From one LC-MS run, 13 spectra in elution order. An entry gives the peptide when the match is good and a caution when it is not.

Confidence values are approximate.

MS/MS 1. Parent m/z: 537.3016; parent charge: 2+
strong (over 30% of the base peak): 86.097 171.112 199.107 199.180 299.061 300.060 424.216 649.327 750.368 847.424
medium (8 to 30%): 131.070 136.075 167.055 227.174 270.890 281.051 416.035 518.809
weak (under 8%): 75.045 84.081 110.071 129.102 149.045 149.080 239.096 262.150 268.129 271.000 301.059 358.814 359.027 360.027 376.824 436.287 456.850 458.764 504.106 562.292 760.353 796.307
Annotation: y2 +SR = 262.15 | y5 +AQT = 562.29 | y6 +S = 649.33 | y7 +T = 750.37 | y8 +P = 847.42 | y8++ = 424.22 | b2 +LL = 227.17 | a2 = 199.18 | internal PT-CO = 171.11 | internal PT = 199.11 | immonium L/I = 86.10
Peptide call: LLPTSAQTSR (99%)

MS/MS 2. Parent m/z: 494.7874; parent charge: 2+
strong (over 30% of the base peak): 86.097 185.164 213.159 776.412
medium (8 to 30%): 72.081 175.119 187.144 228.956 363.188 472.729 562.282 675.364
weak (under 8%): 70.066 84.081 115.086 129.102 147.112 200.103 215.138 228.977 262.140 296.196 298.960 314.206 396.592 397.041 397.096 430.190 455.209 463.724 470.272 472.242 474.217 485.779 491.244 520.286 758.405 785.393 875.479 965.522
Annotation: y1 +K = 147.11 | y2 +D = 262.14 | y3 +T = 363.19 | y4 +Q = 491.24 | y5 +A = 562.28 | y6 +L = 675.36 | y7 +T = 776.41 | y8 +V = 875.48 | b2 +LV = 213.16 | b3 +T = 314.21 | y1-H2O = 129.10 | y4-NH3 = 474.22 | y7-H2O = 758.41 | b3-H2O = 296.20 | a2 = 185.16 | prec-H2O++ = 485.78 | internal TL-CO = 187.14 | internal AQ = 200.10 | internal TL = 215.14 | immonium V = 72.08 | immonium K-NH3 = 84.08 | immonium L/I = 86.10
Peptide call: LVTLAQTDK (99%)

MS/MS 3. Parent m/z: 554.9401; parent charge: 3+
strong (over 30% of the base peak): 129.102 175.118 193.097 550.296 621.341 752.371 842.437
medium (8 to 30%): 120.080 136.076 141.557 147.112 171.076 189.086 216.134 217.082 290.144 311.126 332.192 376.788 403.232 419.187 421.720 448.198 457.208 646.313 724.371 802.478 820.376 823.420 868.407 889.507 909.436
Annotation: y1 +R = 175.12 | y2 +D = 290.14 | y3 +E = 419.19 | y5 +NI = 646.31 | y7 +PV = 842.44 | y7++ = 421.72 | b2 +TD = 217.08 | a2 = 189.09 | immonium F = 120.08
Peptide call: TDNQFSKPVNIEDR (90%)

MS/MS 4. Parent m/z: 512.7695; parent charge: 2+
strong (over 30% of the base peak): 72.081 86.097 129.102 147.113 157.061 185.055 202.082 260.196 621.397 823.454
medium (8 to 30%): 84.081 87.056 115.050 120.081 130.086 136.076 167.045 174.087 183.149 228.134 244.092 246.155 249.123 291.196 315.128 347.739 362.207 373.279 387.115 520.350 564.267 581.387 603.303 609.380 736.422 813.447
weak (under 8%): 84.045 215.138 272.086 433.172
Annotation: y1 +K = 147.11 | y2 +L = 260.20 | y3 +L = 373.28 | y4 +F = 520.35 | y5 +T = 621.40 | y6 +D = 736.42 | y7 +S = 823.45 | b2 +SN = 202.08 | y1-H2O = 129.10 | y1-NH3 = 130.09 | b2-NH3 = 185.06 | b3-NH3 = 272.09 | b4-NH3 = 387.12 | a2 = 174.09 | internal TF = 249.12 | internal TFL = 362.21 | immonium K-NH3 = 84.08 | immonium L/I = 86.10 | immonium N = 87.06 | immonium F = 120.08
Peptide call: SNSDTFLLK (99%)

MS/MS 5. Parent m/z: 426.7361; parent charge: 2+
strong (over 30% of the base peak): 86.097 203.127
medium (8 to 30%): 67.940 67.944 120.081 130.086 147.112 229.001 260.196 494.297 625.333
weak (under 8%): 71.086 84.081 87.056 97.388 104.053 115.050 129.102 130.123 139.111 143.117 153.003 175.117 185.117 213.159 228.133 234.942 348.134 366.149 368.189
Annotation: y1 +K = 147.11 | y2 +I = 260.20 | y4 +SF = 494.30 | y5 +M = 625.33 | b2 +GG = 115.05 | b3 +L = 228.13 | y1-H2O = 129.10 | y1-NH3 = 130.09 | a2 = 87.06 | internal MSF-H2O = 348.13 | internal MSF = 366.15 | immonium K-NH3 = 84.08 | immonium L/I = 86.10 | immonium M = 104.05 | immonium F = 120.08
Peptide call: GGLMSFIK (98%)

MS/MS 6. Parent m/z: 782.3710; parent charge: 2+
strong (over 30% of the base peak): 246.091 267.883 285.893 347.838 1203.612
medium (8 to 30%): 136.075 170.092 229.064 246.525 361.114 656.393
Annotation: y6 = 656.39 | y11 = 1203.61 | b2 +NM = 246.09 | b3 +D = 361.11 | b2-NH3 = 229.06 | immonium Y = 136.08
Peptide call: NMDPSYEAPLELGK (60%); else other (40%)

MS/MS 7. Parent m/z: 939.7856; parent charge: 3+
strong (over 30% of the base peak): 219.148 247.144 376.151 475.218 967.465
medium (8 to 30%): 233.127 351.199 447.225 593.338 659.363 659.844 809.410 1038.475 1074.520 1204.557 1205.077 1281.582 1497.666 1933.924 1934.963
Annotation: y3 +FGK = 351.20 | y5 +NK = 593.34 | y7 +TD = 809.41 | y9 +ND = 1038.48 | y11 +NE = 1281.58 | y17 = 1933.92 | y17++ = 967.47 | y19++ +DV = 1074.52 | y21++ +PY = 1204.56 | b2 +FV = 247.14 | a2 = 219.15 | internal PYD = 376.15 | internal PYDV = 475.22
Peptide call: FVYPYDVPLNLTNNENDTDNKFGK (90%)

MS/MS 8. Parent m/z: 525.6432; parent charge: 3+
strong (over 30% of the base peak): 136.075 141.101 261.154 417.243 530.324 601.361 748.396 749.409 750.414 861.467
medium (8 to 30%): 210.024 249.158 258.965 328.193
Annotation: y2 +NK = 261.15 | y4 +GV = 417.24 | y5 +L = 530.32 | y6 +A = 601.36 | b7 = 861.47 | a2 = 249.16 | immonium Y = 136.08
Peptide call: YLDKDILIALGVNK (90%)

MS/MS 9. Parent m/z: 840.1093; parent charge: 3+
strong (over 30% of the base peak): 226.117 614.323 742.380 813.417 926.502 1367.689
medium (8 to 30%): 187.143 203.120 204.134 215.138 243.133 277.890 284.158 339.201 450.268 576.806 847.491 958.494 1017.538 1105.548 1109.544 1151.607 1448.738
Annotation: y5 = 614.32 | y6 +Q = 742.38 | y7 +A = 813.42 | y8 +L = 926.50 | y10 +PQ = 1151.61 | b2 +LE = 243.13 | b12 = 1367.69 | a2 = 215.14 | internal PQ = 226.12 | internal PQL = 339.20
Peptide call: LEILQHLGSNFDPQLAQPDNLR (90%)

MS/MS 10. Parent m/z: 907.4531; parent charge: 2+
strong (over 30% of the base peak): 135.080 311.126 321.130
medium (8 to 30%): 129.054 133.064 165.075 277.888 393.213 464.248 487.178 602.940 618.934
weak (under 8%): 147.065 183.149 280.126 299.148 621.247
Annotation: b3 +[Gln->pyro-Glu]-QAP = 280.13 | b4 +I = 393.21 | b5 +A = 464.25
Peptide call: [Gln->pyro-Glu]-QAPIAANESTIVSEWSK (60%); else other (40%)

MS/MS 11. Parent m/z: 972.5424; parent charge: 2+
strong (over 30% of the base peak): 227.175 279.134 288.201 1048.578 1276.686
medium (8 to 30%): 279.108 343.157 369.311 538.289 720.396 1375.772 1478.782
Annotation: y2 +LR = 288.20 | y6 = 720.40 | y9 +SQL = 1048.58 | y11 +DI = 1276.69 | y12 +V = 1375.77 | b2 +IL = 227.18 | internal IDN = 343.16
Peptide call: ILIDNVDISQLGLFDLR (90%)

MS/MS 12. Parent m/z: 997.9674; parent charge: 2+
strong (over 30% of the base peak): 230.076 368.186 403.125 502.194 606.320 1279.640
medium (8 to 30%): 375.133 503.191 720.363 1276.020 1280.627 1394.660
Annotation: y6 = 606.32 | y7 +N = 720.36 | y11 = 1279.64 | y12 +D = 1394.66 | b3 +[Acetyl]-MDN = 403.13 | b4 +V = 502.19 | a3 = 375.13 | internal DN = 230.08
Peptide call: [Acetyl]-MDNVVDPWYINPSGFAK (90%)

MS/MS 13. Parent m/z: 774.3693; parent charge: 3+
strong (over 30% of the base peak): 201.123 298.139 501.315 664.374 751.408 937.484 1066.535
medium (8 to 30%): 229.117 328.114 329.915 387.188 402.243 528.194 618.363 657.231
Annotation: y3 +LNR = 402.24 | y4 +V = 501.32 | y5 +Y = 664.37 | y6 +S = 751.41 | y7 +W = 937.48 | y8 +E = 1066.54 | b2 +DL = 229.12 | b4 +SA = 387.19 | b3-H2O = 298.14 | a2 = 201.12 | internal PDD = 328.11 | internal PDDAE = 528.19 | internal PDDAEE = 657.23
Peptide call: DLSALDLPDDAEEWSYVLNR (90%)

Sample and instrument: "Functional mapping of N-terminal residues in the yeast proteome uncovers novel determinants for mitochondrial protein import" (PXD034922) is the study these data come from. The origin of the sample is Saccharomyces cerevisiae. IgG affinity purification of protein A-tagged NAT subunits with ribosomes; overnight trypsin digestion; nanoLC C18 50 cm column, 98 min gradient; Q Exactive Plus, positive mode, Top20 data-dependent HCD. Experimental condition: strain: BY4741; material: cells; genotype: NAT3-protein A tagged; treatment: bait Nat3p (NatB); extract: IgG affinity purification of translating ribosomes (sel-TRAP). The protein sample was treated with trypsin for digestion. Fragmentation was carried out by HCD.